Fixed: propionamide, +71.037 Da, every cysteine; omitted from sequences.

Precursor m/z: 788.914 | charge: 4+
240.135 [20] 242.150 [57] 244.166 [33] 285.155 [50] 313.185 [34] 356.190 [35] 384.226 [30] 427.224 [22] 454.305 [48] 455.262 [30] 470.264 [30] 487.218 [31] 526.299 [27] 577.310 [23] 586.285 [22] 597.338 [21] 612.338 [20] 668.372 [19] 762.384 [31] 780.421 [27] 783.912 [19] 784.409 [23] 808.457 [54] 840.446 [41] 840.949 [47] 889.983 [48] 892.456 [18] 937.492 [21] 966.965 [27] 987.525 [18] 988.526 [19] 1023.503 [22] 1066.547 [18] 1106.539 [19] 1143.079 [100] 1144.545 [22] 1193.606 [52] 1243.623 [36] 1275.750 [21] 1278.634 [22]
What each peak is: {"internal-PAA": 240.135, "b3": 242.150, "y2": 244.166, "internal-AAAA": 285.155, "b4": 313.185, "b5": 384.226, "b6": 455.262, "y4": 470.264, "b7": 526.299, "b8": 597.338, "y6": 612.338, "b9": 668.372, "parent-H2O^4": 784.409, "y8": 808.457, "y9": 937.492, "y19^2": 966.965, "y20^2": 1023.503, "y23^2": 1143.079, "y24^2": 1193.606, "y26^2": 1278.634}
Peptide: AVAAAAAAAVTPAAIAAATTTLAQEEPVAAPEPK, carrying a potassium ion in place of a proton (+37.956 Da) at an undetermined site (prob. 40%); something else (prob. 60%)

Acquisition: The origin of the sample is Homo sapiens. Sample conditions: material: anti-Flag immunoprecipitate from whole-cell lysate; extract: Flag affinity pull-down, SDS-PAGE gel bands. The protein sample was treated with trypsin for digestion. Spectra were acquired by HCD fragmentation; the instrument was Q Exactive HF.